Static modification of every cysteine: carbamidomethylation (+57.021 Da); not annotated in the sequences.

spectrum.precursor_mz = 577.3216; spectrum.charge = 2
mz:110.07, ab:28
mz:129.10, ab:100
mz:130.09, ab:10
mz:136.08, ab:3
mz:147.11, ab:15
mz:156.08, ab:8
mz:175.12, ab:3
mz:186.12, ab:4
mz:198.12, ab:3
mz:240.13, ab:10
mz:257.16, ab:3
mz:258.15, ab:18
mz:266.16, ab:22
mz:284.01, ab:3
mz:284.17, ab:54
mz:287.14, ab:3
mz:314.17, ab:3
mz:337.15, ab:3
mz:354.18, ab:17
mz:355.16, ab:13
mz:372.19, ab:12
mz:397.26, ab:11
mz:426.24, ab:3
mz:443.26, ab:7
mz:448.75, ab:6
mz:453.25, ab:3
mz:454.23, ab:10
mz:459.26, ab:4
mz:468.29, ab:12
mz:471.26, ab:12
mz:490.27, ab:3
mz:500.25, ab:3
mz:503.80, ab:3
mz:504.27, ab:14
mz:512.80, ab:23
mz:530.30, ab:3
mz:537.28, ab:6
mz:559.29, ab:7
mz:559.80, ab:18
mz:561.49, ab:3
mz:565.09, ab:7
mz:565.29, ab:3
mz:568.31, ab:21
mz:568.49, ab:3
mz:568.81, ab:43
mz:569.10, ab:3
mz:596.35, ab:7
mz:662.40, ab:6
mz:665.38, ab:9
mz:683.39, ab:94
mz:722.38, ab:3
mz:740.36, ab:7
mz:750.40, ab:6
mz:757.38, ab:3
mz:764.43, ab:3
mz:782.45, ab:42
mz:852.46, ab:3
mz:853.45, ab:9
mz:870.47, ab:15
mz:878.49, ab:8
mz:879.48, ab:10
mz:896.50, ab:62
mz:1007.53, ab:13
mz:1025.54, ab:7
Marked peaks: {"immonium H": 110.07, "y1-H2O": 129.10, "y1-NH3": 130.09, "y1": 147.11, "b2-H2O": 240.13, "b2": 258.15, "y2-H2O": 266.16, "y2": 284.17, "int SQA": 287.14, "b3-H2O": 354.18, "b3-NH3": 355.16, "b3": 372.19, "y3": 397.26, "a4": 443.26, "y8²⁺": 448.75, "b4-H2O": 453.25, "b4-NH3": 454.23, "y4": 468.29, "b4": 471.26, "y9-H2O²⁺": 503.80, "b9²⁺": 504.27, "y9²⁺": 512.80, "prec-H2O²⁺": 568.31, "prec-NH3²⁺": 568.81, "y5": 596.35, "y6-H2O": 665.38, "y6": 683.39, "b7-NH3": 740.36, "y7": 782.45, "b8-H2O": 852.46, "b8-NH3": 853.45, "b8": 870.47, "y8-H2O": 878.49, "y8-NH3": 879.48, "y8": 896.50, "b9": 1007.53}
Top candidate: EKNVSQAIHK
Conf.: high
Other contenders: -
Modified residues: none
Molecular formula: C49H84N16O16
Bonds covered: 9 of 9
Protein's organism: Homo sapiens
Neutral mass: 1152.629 Da
Order taken from the database: none

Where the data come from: The sample derives from Homo sapiens. Fragmentation | HCD.